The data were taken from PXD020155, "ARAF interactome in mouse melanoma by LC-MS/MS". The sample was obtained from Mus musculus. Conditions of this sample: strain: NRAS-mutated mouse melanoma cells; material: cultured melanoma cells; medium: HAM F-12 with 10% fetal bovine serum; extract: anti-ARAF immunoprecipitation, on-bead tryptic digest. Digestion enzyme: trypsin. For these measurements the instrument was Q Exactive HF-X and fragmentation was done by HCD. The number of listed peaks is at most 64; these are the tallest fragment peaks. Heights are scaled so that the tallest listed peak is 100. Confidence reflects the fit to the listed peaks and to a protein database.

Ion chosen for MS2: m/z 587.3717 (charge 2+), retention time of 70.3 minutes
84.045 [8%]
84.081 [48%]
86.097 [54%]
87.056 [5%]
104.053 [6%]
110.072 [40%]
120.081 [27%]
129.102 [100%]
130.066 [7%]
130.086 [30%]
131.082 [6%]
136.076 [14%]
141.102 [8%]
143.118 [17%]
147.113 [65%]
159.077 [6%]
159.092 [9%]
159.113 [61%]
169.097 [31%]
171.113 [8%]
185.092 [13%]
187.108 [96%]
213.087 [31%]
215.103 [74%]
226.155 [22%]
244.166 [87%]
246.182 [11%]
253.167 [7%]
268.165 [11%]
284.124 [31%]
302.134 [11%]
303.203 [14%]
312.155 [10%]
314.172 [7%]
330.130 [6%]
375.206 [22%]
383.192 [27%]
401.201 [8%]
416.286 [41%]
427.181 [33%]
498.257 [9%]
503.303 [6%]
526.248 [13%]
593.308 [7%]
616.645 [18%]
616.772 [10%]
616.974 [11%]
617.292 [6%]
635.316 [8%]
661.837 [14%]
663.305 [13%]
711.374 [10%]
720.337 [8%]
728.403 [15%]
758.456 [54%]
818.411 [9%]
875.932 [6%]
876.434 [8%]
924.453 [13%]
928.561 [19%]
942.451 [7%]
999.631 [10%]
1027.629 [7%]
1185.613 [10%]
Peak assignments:
mz,ion
147.113,y1 +K
246.182,y2 +V
303.203,y3 +G
416.286,y4 +I
758.456,b6
928.561,b8 +IG
1027.629,b9 +V
129.102,y1-H2O
130.086,y1-NH3
253.167,b2-NH3
999.631,a9
84.081,K-NH3 immonium
86.097,L/I immonium
120.081,F immonium
Assignment: LRFLIDIGVK
Estimated probability: 90%
Modifications: none
Calculated monoisotopic mass: 1172.7281 Da
Precursor mass error: +0.6 ppm
Matched intensity: 35%
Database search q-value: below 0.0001
Species: Mus musculus
Residues the ladder does not order: L1-D6